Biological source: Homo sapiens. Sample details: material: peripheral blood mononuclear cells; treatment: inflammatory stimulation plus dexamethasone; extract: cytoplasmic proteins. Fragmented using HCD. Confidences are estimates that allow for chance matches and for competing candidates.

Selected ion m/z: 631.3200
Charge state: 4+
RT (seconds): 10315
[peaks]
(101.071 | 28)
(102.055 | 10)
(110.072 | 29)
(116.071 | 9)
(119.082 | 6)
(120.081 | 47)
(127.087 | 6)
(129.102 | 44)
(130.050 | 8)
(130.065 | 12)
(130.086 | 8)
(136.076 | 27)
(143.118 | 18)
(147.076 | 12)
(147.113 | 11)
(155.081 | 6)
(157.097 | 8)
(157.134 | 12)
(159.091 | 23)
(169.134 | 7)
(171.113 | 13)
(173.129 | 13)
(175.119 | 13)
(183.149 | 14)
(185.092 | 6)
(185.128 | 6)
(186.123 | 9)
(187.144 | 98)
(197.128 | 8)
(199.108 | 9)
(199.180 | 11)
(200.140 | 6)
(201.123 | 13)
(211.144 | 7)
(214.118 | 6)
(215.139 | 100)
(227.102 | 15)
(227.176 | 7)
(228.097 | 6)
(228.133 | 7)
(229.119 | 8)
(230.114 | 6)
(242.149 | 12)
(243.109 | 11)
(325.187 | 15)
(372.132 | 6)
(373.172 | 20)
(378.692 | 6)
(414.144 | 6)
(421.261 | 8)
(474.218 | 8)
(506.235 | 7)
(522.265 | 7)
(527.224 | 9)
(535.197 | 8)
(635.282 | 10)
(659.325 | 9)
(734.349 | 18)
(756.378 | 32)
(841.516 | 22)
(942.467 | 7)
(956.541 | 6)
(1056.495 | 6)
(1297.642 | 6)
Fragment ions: 116.07 (y1 +P), 522.27 (y4 +YRS), 659.33 (y5 +H), 756.38 (y6 +P), 378.69 (y6++), 942.47 (y7 +W), 1056.50 (y8 +N), 1297.64 (y10 +IQ), 215.14 (b2 +TL), 185.09 (y2-H2O), 197.13 (b2-H2O), 187.14 (a2), 101.07 (imm(Q)), 110.07 (imm(H)), 136.08 (imm(Y)), 159.09 (imm(W))
Call: TLSPGN[+0.9840]QLYHLIQNWPHYRSP
Match confidence: tentative
Could also be: TLSPGNQ[+0.9840]LYHLIQNWPHYRSP (speculative)
These differ only in where the modification sits.